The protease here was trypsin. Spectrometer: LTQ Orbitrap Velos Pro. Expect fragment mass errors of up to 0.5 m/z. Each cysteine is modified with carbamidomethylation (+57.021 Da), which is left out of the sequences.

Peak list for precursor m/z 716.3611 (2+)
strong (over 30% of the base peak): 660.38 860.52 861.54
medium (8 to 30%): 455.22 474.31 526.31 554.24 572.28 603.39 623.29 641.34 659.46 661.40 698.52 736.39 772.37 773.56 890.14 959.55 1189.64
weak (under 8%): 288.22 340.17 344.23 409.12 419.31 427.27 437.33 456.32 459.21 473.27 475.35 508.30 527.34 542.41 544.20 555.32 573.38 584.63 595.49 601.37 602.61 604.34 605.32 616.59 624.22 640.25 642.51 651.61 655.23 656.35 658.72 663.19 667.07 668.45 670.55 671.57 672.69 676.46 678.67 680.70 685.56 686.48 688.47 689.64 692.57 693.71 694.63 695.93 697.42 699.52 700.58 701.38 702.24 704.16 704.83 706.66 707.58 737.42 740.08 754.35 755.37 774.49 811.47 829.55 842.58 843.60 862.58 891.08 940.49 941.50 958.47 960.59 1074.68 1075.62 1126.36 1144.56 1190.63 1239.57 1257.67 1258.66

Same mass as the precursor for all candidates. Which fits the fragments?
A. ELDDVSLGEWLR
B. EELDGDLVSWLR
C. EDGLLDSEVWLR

ELDDVSLGEWLR, option A.

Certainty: very strong, 99%
Peak identities:
860.52  y7
660.38  y5
861.54  y7 isotope
773.56  y6
474.31  y3
554.24  b5-H2O
455.22  b4-H2O
572.28  b5
661.40  y5 isotope
603.39  y4
959.55  y8
1189.64  y10
772.37  b7
659.46  b6
641.34  b6-H2O
774.49  y6 isotope
754.35  b7-H2O
1074.68  y9
1190.63  y10 isotope
958.47  b9
642.51  b6-H2O isotope
940.49  b9-H2O
473.27  b4
960.59  y8 isotope
1257.67  b11
829.55  b8
811.47  b8-H2O
1144.56  b10
1258.66  b11 isotope
604.34  y4 isotope
573.38  b5 isotope
842.58  y7-H2O
475.35  y3 isotope
340.17  b3-H2O
288.22  y2
1075.62  y9 isotope
843.60  y7-H2O isotope